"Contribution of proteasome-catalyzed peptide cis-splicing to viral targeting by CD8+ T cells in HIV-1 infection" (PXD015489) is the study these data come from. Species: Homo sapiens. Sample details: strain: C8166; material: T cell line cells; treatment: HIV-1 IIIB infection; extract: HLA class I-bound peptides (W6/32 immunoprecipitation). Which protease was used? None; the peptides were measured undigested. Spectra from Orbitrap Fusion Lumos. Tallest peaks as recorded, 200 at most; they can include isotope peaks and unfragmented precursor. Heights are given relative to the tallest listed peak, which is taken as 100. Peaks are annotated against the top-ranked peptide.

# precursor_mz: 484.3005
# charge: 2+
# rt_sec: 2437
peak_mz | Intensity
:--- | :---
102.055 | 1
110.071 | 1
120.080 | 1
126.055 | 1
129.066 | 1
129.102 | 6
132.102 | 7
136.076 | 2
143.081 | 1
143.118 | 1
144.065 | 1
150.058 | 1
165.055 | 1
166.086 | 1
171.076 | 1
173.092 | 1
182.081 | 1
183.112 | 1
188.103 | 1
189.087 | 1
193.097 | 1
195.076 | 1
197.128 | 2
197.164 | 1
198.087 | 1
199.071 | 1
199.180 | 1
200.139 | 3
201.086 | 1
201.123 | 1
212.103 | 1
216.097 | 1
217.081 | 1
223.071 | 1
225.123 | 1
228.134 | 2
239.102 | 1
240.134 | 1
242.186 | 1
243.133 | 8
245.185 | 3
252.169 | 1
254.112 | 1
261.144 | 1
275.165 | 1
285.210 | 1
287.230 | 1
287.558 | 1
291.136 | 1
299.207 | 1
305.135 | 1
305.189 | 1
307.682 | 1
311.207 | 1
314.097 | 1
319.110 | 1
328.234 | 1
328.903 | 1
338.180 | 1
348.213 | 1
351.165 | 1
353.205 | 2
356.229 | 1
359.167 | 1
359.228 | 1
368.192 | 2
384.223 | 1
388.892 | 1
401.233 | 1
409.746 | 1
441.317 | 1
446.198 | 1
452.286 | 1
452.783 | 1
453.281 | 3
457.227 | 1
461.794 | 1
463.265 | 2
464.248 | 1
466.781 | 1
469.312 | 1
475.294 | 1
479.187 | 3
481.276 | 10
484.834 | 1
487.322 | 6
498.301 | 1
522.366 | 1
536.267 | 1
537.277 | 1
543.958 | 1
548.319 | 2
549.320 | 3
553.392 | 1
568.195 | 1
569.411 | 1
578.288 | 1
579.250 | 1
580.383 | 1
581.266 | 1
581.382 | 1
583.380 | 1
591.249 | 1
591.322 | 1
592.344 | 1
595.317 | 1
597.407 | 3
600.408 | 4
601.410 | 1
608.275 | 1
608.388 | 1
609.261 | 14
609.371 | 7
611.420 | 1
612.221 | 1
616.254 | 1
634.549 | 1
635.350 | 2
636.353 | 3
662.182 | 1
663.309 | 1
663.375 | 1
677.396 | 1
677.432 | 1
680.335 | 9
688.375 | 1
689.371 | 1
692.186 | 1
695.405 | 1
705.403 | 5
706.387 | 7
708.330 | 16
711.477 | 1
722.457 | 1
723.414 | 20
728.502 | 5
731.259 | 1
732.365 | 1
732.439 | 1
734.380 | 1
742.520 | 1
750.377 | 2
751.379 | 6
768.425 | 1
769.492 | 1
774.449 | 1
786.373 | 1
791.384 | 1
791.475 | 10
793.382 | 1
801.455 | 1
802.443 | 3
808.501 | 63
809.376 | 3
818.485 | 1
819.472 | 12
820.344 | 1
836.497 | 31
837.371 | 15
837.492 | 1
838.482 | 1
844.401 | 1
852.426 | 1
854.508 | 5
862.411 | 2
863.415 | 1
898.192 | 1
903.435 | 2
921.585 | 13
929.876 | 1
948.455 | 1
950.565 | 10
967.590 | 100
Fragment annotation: 967.59 -> prec | 808.50 -> a7 | 836.50 -> b7 | 723.41 -> b6 | 819.47 -> b7-NH3 | 481.28 -> b4 | 132.10 -> y1 | 706.39 -> b6-NH3 | 609.37 -> b5 | 487.32 -> y4 | 728.50 -> y6 | 705.40 -> b6-H2O | 600.41 -> y5 | 245.19 -> y2 | 453.28 -> a4 | 368.19 -> b3 | 463.27 -> b4-H2O | 353.21 -> b6-H2O^2 | 469.31 -> y4-H2O | 356.23 -> internal IKN | 212.10 -> a2 | 475.29 -> prec-H2O^2 | 409.75 -> b7-H2O^2 | 351.17 -> b3-NH3 | 359.23 -> y3 | 818.49 -> b7-H2O | 592.34 -> b5-NH3 | 464.25 -> b4-NH3 | 711.48 -> y6-NH3 | 583.38 -> y5-NH3 | 223.07 -> b2-NH3 | 305.19 -> b5^2 | 601.41 -> y5 13C
Best candidate: (-17.03)-QQKIKNIL
Confidence: near certain, 99%
Alternative assignments: none close
Modifications: cyclisation to pyroglutamate on the N-terminus | Chemical formula: C44H78N12O12 | Theoretical neutral mass: 966.5862 Da | Precursor mass error: +0.2 ppm | Matched intensity: 60% | Protein's organism: Homo sapiens | Neutral mass: 966.586 Da | Stretches of unproven order: Q1-Q2